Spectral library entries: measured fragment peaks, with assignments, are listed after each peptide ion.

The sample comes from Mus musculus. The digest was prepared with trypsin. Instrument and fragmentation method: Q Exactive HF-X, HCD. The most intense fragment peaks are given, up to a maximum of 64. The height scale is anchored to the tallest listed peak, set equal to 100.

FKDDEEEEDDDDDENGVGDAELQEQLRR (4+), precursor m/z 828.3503
231.061 13 internal DD
241.082 8 internal EE-H2O
245.077 8 internal DE
259.092 7 internal EE
272.172 4
276.171 6 b2
324.146 4
342.094 4 internal DDE-H2O
346.088 10 internal DDD
356.109 4
360.104 6 internal DDE
391.200 3 b3
457.122 3
461.111 5
471.779 4 y7 2+
488.206 3 b4-H2O
489.142 5
506.226 7 b4
571.818 39 y9 2+
576.137 3
590.160 3
629.331 10 y10 2+
635.262 10 b5
657.842 100 y11 2+
707.376 25 y12 2+
735.887 77 y13 2+
792.908 72 y14 2+
800.470 38
857.433 30 y15 2+
914.943 25 y16 2+
963.948 11 y17-NH3 2+
972.458 20 y17 2+
1021.465 9 y18-NH3 2+
1022.402 12 b8
1029.970 11 y18 2+
1030.476 16 y18 2+ 13C
1087.495 8 y19 2+
1136.474 4 y20-NH3 2+
1137.417 11 b9
1145.002 9 y20 2+
1200.516 3 y21-H2O 2+
1201.002 3 y21-NH3 2+
1252.435 7 b10
1297.637 3 y11-NH3
1331.717 5
1332.706 5
1349.478 2 b11-H2O
1367.471 6 b11
1482.500 6 b12
1579.505 4 b13-H2O
1597.547 7 b13
1598.522 5
1708.523 1
1726.558 3 b14
1727.531 2
Estimated confidence: 99%

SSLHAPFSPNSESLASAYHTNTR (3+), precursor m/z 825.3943
172.108 9
173.128 4
175.119 26 y1
181.108 6 internal HA-CO
182.092 5
199.071 5
209.104 24 internal HA
212.103 17 internal PN
217.134 7
251.149 8 internal LH
281.125 7 internal SPN-H2O
299.135 10 internal SPN
314.662 10 y5 2+
322.187 7 internal LHA
332.160 13 internal PFS
390.209 10 y3
396.191 7 y6 2+
397.220 29 a4
425.214 66 b4
468.258 31 a5
491.258 29 y4
496.251 100 b5
497.261 24
510.747 13 y9 2+
546.232 16
554.270 9 b11-H2O 2+
554.752 9 b11-NH3 2+
563.268 10 b11 2+
567.289 8 y10 2+
627.767 13
628.319 46 y5
662.303 16 b13-H2O 2+
697.368 12
732.353 14
740.369 16 b7
744.334 18
777.367 14
791.378 49 y6
862.416 40 y7
949.446 92 y8
981.455 28 y18-NH3 2+
989.966 87 y18 2+
1020.485 90 y9
1025.486 30 y19 2+
1034.171 19
1034.485 26 b20-NH3 2+
1106.548 11
1108.475 19
1133.569 24 y10
1220.604 38 y11
1228.568 5
1254.544 13
1323.596 11 b13-H2O
1341.617 10 b13
1349.657 11 y12
1436.678 11 y13
1437.659 6 b14-NH3
1454.680 3 b14
1455.669 3
1550.709 5 y14
1647.782 12 y15
1649.764 5
1734.774 5
1735.805 3
Estimated confidence: 99%

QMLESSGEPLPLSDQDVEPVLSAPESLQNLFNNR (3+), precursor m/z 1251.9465
260.106 3 b2
280.165 3 internal PLS-H2O
289.161 5 y2
296.123 2
298.174 1 internal PLS
310.212 8 internal PVL
337.186 6
356.160 3 b3-NH3
373.190 3 b3
379.233 6
397.246 3 internal PVLS
403.204 11 y3
413.203 4 internal PLSD
446.151 3 internal SDQD
450.271 4
468.281 3 internal PVLSA
485.206 3 b4-NH3
502.231 5 b4
541.261 4 internal PLSDQ
550.272 17 y4
571.261 2
596.352 2
656.287 12 internal PLSDQD
663.357 6 y5
666.338 22 y11 2+
701.856 5 y12 2+
755.354 7
777.398 14 y6
782.405 3
844.348 6 b8-H2O
862.359 15 b8
866.412 7
884.398 21
899.974 7 y16 2+
905.457 14 y7
965.491 5
1054.488 6 b10-H2O
1072.497 23 b10
1094.535 13
1105.573 14 y9
1151.578 1
1193.603 4
1234.619 4 y10
1282.636 7 b12
1290.653 3
1314.649 7 y11-NH3
1331.672 100 y11
1402.707 20 y12
1489.741 31 y13
1561.838 1
1585.795 1 y14-NH3
1602.824 12 y14
1612.764 1 b15
1701.886 2 y15
1727.801 2
1781.902 3 y16-NH3
1798.951 20 y16
1801.897 2
1809.832 2 b17-NH3
1826.858 4 b17
1828.808 2
1927.991 5 y17
1938.876 4 b18-NH3
1955.897 8 b18
Estimated confidence: 99%